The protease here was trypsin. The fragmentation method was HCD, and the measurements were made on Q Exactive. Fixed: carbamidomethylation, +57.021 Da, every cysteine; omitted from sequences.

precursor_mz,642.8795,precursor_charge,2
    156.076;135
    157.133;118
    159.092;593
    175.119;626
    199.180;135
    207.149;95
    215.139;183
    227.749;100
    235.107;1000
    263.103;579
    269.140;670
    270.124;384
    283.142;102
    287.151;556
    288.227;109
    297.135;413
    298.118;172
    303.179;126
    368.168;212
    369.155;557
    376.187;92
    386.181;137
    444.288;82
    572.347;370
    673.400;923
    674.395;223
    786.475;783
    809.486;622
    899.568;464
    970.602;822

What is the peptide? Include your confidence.
QWALLTGLVGAR
Confidence: 0.99

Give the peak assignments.
159.092 (imm(W)), 175.119 (y1), 215.139 (internal-LT), 287.151 (a2), 297.135 (b2-18), 298.118 (b2-17), 303.179 (y3), 368.168 (b3-18), 369.155 (b3-17), 386.181 (b3), 572.347 (y6), 673.400 (y7), 786.475 (y8), 899.568 (y9), 970.602 (y10)

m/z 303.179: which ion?
m/z 303.179, ion y3, the last 3 residues (GAR), charge 1+.

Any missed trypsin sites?
There are none.

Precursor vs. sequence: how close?
The deviation from the calculated m/z of 642.8748 is +7.3 ppm.